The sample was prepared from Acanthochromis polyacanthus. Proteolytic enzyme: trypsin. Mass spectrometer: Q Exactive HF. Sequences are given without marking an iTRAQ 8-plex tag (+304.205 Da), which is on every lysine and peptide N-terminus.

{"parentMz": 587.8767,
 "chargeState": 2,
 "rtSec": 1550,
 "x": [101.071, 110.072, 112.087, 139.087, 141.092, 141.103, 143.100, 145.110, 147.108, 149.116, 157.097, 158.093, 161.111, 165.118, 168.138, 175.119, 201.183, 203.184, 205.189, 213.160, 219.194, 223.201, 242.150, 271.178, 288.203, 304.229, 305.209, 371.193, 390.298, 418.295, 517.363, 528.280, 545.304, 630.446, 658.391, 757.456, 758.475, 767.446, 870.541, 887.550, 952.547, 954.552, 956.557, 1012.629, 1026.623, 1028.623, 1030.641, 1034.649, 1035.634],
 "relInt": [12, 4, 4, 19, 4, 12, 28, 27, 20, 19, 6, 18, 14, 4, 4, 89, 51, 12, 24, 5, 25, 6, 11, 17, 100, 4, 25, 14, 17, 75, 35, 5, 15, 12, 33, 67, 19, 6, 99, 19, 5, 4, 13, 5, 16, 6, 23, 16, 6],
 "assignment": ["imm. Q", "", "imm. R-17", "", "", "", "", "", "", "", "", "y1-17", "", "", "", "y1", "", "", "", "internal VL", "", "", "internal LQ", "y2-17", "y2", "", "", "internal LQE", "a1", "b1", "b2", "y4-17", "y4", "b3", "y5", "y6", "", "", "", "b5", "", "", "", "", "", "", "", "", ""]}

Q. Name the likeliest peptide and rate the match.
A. IVLQELR
Estimated confidence: 95%

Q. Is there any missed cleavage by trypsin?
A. No missed cleavages.

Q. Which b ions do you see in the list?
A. b1, b2, b3 and b5.